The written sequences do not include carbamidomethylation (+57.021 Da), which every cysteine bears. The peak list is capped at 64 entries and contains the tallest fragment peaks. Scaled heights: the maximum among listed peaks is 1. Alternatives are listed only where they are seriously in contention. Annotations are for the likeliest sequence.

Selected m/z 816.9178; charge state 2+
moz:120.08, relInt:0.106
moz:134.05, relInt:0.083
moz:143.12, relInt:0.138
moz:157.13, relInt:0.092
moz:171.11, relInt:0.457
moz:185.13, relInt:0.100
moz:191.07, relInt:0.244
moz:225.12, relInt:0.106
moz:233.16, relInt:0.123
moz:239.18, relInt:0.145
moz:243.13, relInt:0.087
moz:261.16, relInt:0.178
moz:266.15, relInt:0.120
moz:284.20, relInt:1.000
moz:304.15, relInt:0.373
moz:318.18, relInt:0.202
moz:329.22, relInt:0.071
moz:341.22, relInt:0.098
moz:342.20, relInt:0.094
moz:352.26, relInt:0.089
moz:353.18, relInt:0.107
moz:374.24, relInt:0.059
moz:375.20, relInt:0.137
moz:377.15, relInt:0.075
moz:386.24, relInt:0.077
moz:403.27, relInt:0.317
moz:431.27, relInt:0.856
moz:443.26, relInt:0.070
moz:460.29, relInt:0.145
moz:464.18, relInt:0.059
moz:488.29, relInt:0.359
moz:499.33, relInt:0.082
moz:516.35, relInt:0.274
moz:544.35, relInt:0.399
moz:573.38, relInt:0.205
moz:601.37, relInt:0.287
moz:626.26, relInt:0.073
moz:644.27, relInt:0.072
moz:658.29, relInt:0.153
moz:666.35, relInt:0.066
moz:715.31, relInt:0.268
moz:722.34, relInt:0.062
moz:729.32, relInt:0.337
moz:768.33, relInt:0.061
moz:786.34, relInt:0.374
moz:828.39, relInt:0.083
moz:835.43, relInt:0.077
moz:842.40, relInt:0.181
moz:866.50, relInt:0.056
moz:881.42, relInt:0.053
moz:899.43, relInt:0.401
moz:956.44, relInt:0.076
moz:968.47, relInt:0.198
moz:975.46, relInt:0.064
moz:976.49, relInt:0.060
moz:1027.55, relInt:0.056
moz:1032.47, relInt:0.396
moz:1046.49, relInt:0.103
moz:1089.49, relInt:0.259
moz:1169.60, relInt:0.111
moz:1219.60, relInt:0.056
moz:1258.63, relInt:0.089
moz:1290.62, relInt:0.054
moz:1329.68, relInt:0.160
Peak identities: 120.08: imm F, 134.05: y1, 143.12: a2, 157.13: int AL-CO, 171.11: b2, 185.13: int AL, 191.07: y2, 233.16: int IF-CO, 261.16: int IF, 266.15: int PPA, 284.20: b3, 304.15: y3, 318.18: int FLG, 353.18: int PPAS, 374.24: int IIF, 377.15: int SM(+15.99)AA, 403.27: a4, 431.27: b4, 516.35: a5, 544.35: b5, 573.38: a6, 601.37: b6, 968.47: y11-CH4SO, 1032.47: y11, 1089.49: y12, 1169.60: b12-H2O, 1329.68: b14
Assignment: GIIFLGPPASSM(+15.99)AALGD, 0.98
Calculated mass: 1631.8229 Da
Precursor mass error: -1.1 ppm
Cleavages seen: 8 of 16
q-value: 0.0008
Observed mass: 1631.821 Da

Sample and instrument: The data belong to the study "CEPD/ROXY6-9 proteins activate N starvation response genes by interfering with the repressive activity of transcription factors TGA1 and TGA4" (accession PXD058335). The sample was taken from Arabidopsis thaliana. Sample conditions: strain: Col-0; material: root; treatment: biotin 150 µM, 1 h; extract: streptavidin pull-down of biotinylated proteins. The protease used was trypsin. Source instrument: Q Exactive HF. Charge deconvolution was applied to those fragments whose charge was readable.